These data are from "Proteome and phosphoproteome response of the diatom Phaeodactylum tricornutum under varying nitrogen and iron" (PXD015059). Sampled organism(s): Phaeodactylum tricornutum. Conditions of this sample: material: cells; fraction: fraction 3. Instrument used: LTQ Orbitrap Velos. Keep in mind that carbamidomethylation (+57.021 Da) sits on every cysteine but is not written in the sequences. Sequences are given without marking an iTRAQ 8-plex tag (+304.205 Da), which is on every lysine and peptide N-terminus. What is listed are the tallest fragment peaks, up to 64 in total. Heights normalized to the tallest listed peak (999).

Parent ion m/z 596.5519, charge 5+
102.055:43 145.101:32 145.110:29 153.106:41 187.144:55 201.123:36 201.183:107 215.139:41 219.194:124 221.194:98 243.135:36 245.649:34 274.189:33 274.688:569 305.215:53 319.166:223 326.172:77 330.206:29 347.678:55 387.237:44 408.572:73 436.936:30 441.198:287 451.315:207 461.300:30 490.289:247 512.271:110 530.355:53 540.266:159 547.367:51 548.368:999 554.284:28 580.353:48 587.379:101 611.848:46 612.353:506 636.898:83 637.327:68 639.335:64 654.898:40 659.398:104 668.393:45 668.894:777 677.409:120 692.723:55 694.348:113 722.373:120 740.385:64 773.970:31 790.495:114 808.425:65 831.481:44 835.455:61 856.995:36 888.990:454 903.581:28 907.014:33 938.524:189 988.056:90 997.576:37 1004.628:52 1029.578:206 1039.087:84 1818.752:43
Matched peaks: 451.315 -> y1 +K, 548.368 -> y2 +P, 274.688 -> y2^2, 677.409 -> y3 +E, 790.495 -> y4 +L, 903.581 -> y5 +I, 1004.628 -> y6 +T, 659.398 -> y9^2 +DVV, 490.289 -> b2 +GQ, 637.327 -> b3 +M(ox), 694.348 -> b4 +G, 612.353 -> b6^2 +PK, 668.894 -> b7^2 +I, 773.970 -> b9^2 +PL, 831.481 -> b10^2 +D, 888.990 -> b11^2 +D, 938.524 -> b12^2 +V, 988.056 -> b13^2 +V, 530.355 -> y2-H2O, 330.206 -> y3-H2O^2, 387.237 -> y4-NH3^2, 1029.578 -> b14-H2O^2, 187.144 -> int TI-CO, 201.123 -> int VT, 215.139 -> int TI, 243.135 -> int LE, 326.172 -> int PLD, 441.198 -> int PLDD, 540.266 -> int PLDDV, 587.379 -> int GPK, 639.335 -> int PLDDVV, 102.055 -> E immonium, 305.215 -> whole tag
First choice: GQM(ox)GPKIPLDDVVTILEPK, probability 99%
Modified residues: oxidation on M3
Theoretical neutral mass: 2977.7290 Da
Mass error: -2.0 ppm
Precursor neutral mass: 2977.723 Da
Residues whose order the peaks leave open: G1-Q2, P5-K6, P8-L9